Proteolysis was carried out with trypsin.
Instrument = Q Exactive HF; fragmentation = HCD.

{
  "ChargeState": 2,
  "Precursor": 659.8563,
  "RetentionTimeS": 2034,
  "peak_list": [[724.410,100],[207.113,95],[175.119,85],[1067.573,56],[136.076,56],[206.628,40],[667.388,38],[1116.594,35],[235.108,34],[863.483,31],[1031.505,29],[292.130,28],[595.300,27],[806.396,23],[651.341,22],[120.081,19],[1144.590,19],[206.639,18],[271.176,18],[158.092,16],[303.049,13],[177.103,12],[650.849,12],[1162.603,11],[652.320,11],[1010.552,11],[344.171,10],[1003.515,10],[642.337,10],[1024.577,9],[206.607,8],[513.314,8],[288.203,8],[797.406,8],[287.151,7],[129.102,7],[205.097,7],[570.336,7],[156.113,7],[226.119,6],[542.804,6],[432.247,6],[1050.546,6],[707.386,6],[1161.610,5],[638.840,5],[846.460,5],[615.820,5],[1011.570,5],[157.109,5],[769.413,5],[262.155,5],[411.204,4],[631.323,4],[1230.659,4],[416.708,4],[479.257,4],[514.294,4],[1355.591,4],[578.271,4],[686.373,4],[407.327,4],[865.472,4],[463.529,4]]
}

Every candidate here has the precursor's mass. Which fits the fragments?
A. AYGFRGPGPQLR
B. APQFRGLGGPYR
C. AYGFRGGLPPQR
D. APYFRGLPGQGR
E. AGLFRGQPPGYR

AYGFRGPGPQLR, listed as A.

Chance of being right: 99%
Interpreted peaks:
m/z 120.081: imm. F
m/z 136.076: imm. Y
m/z 157.109: y(1)-H2O
m/z 158.092: y(1)-NH3
m/z 175.119: y(1)
m/z 177.103: int GF-CO
m/z 205.097: int GF
m/z 207.113: a(2)
m/z 226.119: int PQ
m/z 235.108: b(2)
m/z 271.176: y(2)-NH3
m/z 288.203: y(2)
m/z 292.130: b(3)
m/z 432.247: y(8)-NH3 2+
m/z 513.314: y(4)
m/z 514.294: y(9) 2+
m/z 542.804: y(10) 2+
m/z 570.336: y(5)
m/z 578.271: b(5)-NH3
m/z 595.300: b(5)
m/z 615.820: y(11)-NH3 2+
m/z 650.849: precursor-H2O 2+
m/z 651.341: precursor-NH3 2+
m/z 652.320: b(6)
m/z 667.388: y(6)
m/z 707.386: y(7)-NH3
m/z 724.410: y(7)
m/z 806.396: b(8)
m/z 863.483: y(8)-NH3
m/z 1003.515: a(10)
m/z 1010.552: y(9)-NH3
m/z 1031.505: b(10)
m/z 1067.573: y(10)-NH3
m/z 1116.594: a(11)
m/z 1144.590: b(11)